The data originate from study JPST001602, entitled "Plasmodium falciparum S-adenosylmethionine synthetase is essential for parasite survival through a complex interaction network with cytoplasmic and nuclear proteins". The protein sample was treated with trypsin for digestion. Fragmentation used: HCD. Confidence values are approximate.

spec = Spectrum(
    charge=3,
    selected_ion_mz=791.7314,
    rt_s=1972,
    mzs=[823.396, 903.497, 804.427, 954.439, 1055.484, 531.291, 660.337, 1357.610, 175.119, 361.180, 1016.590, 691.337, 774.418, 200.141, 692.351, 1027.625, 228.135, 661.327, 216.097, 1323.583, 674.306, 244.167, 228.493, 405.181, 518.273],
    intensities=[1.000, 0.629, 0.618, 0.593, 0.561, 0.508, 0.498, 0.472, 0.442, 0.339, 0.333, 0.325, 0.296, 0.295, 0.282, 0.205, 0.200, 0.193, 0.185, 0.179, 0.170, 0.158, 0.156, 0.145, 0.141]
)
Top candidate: KDLYGNIVLSGGTTMYEGIGER - firm, 99%
PTMs: none
Chemical formula: C103H165N27O35S
Theoretical neutral mass: 2372.1682 Da
Error: +1.8 ppm
Matched intensity: 78%
Backbone bonds with an ion: 11 of 21
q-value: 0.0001
Peak labels: 823.40 y7, 903.50 b8, 804.43 b7, 954.44 y8, 1055.48 y9, 531.29 y5, 660.34 y6, 1357.61 y13, 175.12 y1, 361.18 y3, 1016.59 b9, 691.34 b6, 200.14 int NI-CO, 228.14 int NI, 216.10 int GGT